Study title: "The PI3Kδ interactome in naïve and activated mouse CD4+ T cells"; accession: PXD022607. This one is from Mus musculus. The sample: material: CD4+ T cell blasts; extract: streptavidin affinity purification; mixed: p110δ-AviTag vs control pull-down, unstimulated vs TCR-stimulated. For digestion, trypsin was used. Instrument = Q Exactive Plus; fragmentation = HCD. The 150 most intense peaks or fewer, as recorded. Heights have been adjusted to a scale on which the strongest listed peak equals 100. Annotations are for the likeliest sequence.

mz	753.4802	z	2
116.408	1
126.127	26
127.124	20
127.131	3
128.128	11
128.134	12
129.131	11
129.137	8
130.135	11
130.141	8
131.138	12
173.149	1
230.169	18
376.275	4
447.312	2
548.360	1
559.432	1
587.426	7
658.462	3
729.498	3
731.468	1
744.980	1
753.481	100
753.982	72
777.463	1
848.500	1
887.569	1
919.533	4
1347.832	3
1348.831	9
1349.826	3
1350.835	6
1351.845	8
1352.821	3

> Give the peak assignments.
376.275: y1 | 447.312: y2 | 548.360: y3 | 777.463: y6 | 848.500: y7 | 919.533: y8 | 587.426: b1 | 658.462: b2 | 729.498: b3 | 887.569: b5 | 559.432: a1 | 753.481: p²⁺ | 230.169: whole tag | 126.127: reporter | 127.124: reporter | 127.131: reporter | 128.128: reporter | 128.134: reporter | 129.131: reporter | 129.137: reporter | 130.135: reporter | 130.141: reporter | 131.138: reporter | 753.982: p²⁺ iso1

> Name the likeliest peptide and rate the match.
[TMT6plex]-K[TMT6plex]AAGTATAK[TMT6plex] - 0.99

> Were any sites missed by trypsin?
1 (after K1).

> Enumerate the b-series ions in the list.
b1, b2, b3 and b5.

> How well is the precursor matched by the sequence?
Error in ppm: -5.8 (calculated m/z 753.4846).